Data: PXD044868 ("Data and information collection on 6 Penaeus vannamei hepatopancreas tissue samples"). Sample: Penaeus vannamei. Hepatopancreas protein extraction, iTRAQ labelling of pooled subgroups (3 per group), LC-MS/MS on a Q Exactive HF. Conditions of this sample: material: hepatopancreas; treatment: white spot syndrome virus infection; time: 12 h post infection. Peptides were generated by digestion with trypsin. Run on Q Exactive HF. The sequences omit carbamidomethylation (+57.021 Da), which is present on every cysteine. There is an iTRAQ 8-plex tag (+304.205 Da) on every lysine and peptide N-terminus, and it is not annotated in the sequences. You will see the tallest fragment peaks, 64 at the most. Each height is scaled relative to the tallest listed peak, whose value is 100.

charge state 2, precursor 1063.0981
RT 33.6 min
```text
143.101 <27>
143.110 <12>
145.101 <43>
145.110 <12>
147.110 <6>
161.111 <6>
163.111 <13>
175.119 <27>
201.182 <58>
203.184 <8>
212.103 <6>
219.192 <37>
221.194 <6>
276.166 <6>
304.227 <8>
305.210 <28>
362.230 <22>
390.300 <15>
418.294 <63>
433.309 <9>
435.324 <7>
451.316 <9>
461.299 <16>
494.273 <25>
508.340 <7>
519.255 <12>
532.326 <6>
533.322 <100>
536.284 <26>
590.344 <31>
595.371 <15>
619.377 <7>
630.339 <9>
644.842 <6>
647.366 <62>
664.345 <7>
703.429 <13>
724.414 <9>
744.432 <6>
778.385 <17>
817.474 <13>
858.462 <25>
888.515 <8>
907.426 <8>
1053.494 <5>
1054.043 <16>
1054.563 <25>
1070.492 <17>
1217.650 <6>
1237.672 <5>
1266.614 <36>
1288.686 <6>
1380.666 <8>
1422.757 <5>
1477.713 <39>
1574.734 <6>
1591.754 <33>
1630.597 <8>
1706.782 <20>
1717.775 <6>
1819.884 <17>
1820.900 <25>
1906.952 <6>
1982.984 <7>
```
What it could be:
1. GVEINAGGTNALESGK	90%
Chemical formula: C76[13C]14H153N25[15N]2O31; Theoretical neutral mass: 2124.1636 Da; Precursor error: +8.5 ppm; Share of listed intensity explained: 20%; Bond coverage: 12 of 15; Neutral mass: 2124.182 Da; Specificity: one end was not made by the enzyme; Order not fixed by the main ion series: G7-N10
Explained peaks: 451.316 y1, 508.340 y2, 595.371 y3, 724.414 y4, 1237.672 y10, 1422.757 y12, 362.230 b1, 461.299 b2, 590.344 b3, 703.429 b4, 817.474 b5, 888.515 b6, 1217.650 b10, 1288.686 b11, 433.309 a2, 1054.563 precursor-NH3++, 305.210 intact tag